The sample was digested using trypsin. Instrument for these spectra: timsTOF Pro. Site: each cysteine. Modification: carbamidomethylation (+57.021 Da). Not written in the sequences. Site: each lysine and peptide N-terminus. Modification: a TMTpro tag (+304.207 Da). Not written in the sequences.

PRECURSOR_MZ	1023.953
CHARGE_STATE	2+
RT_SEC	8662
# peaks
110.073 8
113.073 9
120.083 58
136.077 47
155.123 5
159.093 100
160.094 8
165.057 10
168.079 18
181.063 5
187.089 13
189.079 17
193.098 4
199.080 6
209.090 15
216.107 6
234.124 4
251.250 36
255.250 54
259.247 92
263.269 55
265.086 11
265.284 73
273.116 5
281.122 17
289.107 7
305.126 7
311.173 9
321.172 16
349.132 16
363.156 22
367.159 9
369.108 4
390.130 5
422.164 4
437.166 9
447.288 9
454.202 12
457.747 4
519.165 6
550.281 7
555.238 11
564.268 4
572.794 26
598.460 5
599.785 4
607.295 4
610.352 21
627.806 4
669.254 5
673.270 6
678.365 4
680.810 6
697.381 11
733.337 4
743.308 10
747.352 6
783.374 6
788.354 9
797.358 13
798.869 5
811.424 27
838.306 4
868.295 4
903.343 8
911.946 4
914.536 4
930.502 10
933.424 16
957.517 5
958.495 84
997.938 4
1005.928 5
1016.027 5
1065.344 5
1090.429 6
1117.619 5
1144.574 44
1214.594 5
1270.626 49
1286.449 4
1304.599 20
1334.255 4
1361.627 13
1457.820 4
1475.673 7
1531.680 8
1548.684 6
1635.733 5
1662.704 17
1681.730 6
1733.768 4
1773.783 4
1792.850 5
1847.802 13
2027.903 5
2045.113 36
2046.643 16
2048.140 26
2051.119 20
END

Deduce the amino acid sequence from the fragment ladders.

The precursor's neutral mass is 2045.891 Da, given m/z 1023.953 and charge 2+.

y series, C-terminal residue first, counted from water plus a proton (19.018):
y 367.159: +348.141 = an unresolved gap
y 454.202: +87.043 = S
y 555.238: +101.036 = T
y 743.308: +188.070 = possibly G + M, or S + T (order not shown)
y 903.343: +160.035 = C(+57.02)
MH+ minus the last y ion: 1143.56 = an unresolved gap

Take a proton (1.007) as the start and read the b series from the N-terminus:
b2 447.288: +446.281 = tentatively A + A, after taking off the terminal +304.21
b3 610.352: +163.064 = Y
b4 697.381: +87.029 = S
b5 811.424: +114.043 = N
b6 958.495: +147.071 = F
b7 1144.574: +186.079 = W
b8 1304.599: +160.025 = C(+57.02)
b9 1361.627: +57.028 = G

Across the two ladders, b 1361.627 to the complement of y 555.238: 131.04 = M

Partial sequence: <446.281>YSNFWCGMTS<348.141>.

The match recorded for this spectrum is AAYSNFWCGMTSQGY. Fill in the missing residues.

446.281 Da is [+304.2071]-AA, whose residues add up to 446.281.
348.141 Da is QGY, whose residues add up to 348.143.
Its calculated mass is 2045.894 Da, and the precursor gives 2045.891.

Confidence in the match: 0.99
Identified fragments: y3 at 367.159, y4 at 454.202, y5 at 555.238, y7 at 743.308, y8 at 903.343, b2 at 447.288, b3 at 610.352, b4 at 697.381, b5 at 811.424, b6 at 958.495, b7 at 1144.574, b8 at 1304.599, b9 at 1361.627, y4-NH3 at 437.166, y6-NH3 at 669.254, b12-H2O at 1662.704, b14-H2O at 1847.802, a6 at 930.502, immonium F at 120.083, immonium Y at 136.077, immonium W at 159.093